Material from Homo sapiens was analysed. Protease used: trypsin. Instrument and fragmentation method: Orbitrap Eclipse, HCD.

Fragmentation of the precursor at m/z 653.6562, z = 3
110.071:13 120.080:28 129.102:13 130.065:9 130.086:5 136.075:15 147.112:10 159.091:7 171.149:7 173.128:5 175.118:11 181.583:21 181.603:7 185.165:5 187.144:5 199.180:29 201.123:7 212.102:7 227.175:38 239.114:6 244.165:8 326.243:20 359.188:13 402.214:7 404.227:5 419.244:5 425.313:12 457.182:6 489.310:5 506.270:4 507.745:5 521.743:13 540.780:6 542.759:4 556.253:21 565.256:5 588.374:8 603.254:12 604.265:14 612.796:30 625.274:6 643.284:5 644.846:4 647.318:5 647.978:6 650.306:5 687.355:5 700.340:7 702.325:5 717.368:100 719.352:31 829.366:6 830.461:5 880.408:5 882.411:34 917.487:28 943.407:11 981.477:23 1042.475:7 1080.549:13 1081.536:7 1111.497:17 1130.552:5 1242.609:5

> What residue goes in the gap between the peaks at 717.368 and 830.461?
Observed 113.093, residue mass 113.084, matched to leucine or isoleucine (L/I).

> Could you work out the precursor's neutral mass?
The m/z less the proton mass (1.00728), all multiplied by 3, is 1957.947 Da.

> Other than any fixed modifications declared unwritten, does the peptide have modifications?
Modified: yes (oxidation on M4).

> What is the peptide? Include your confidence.
HTAM[+15.9949]VSWGGVSIPNSPFR 99%

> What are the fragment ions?
H immonium (110.071), F immonium (120.080), W immonium (159.091), internal SI-CO (173.128), y(1) (175.118), internal SI (201.123), internal PN (212.102), b(2) (239.114), y(6)^2 (359.188), y(3)-NH3 (402.214), y(3) (419.244), b(4) (457.182), y(4) (506.270), b(10)^2 (521.743), b(5) (556.253), b(11)^2 (565.256), b(12)-H2O^2 (612.796), b(6)-H2O (625.274), b(6) (643.284), precursor-NH3^3 (647.978), y(6)-NH3 (700.340), y(6) (717.368), b(7) (829.366), y(7) (830.461), y(8) (917.487), b(9) (943.407), b(10) (1042.475), b(11)-H2O (1111.497), b(12) (1242.609)

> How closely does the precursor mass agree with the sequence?
0.0 ppm, based on a calculated m/z of 653.6562.